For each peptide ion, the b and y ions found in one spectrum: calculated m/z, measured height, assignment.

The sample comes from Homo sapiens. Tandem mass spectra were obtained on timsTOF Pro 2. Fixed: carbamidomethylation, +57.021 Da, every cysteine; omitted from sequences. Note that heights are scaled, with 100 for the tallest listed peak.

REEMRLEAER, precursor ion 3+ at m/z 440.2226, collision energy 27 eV
375.199 93 [y3], 408.213 35 [b6²⁺], 415.194 31 [b3]
452.737 50 [y7²⁺], 472.735 31 [b7²⁺], 504.241 100 [y4]
508.253 19 [b8²⁺], 517.258 45 [y8²⁺], 572.774 8 [b9²⁺]
581.780 84 [y9²⁺], 617.325 11 [y5]

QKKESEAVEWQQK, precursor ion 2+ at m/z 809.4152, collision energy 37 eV
385.256 10 [b3], 403.230 20 [y3], 514.298 58 [b4]
589.309 100 [y4], 718.352 29 [y5], 730.373 28 [b6]
801.410 66 [b7], 817.420 21 [y6], 888.457 10 [y7]
900.479 43 [b8], 1017.500 50 [y8], 1104.532 10 [y9]
1233.575 19 [y10], 1343.659 41 [b11], 1361.670 22 [y11]

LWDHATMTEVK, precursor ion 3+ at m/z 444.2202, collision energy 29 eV
246.181 83 [y2], 276.632 100 [b4²⁺], 304.160 50 [y5²⁺]
375.224 49 [y3], 390.202 15 [y7²⁺], 415.198 25 [b3]
458.731 22 [y8²⁺], 476.271 55 [y4], 516.245 67 [y9²⁺]
607.312 76 [y5], 609.285 10 [y10²⁺], 708.360 58 [y6]
724.341 68 [b6], 779.397 60 [y7], 855.382 11 [b7]
916.456 10 [y8], 1031.483 29 [y9]

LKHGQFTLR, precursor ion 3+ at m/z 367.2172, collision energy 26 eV
288.203 31 [y2], 389.251 80 [y3], 429.733 100 [y7²⁺]
536.319 29 [y4], 721.399 95 [y6]

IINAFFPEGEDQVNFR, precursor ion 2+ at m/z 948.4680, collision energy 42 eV
227.175 6 [b2], 341.218 88 [b3], 412.255 88 [b4]
436.230 43 [y3], 535.299 17 [y4], 559.324 43 [b5]
663.357 38 [y5], 706.392 35 [b6], 778.384 30 [y6]
803.445 25 [b7], 907.427 17 [y7], 932.488 26 [b8]
964.448 32 [y8], 1093.491 13 [y9], 1118.552 40 [b10]
1190.544 100 [y10], 1337.612 60 [y11], 1361.637 12 [b12]
1484.680 48 [y12], 1555.718 14 [y13], 1574.749 26 [b14]
1669.760 6 [y14]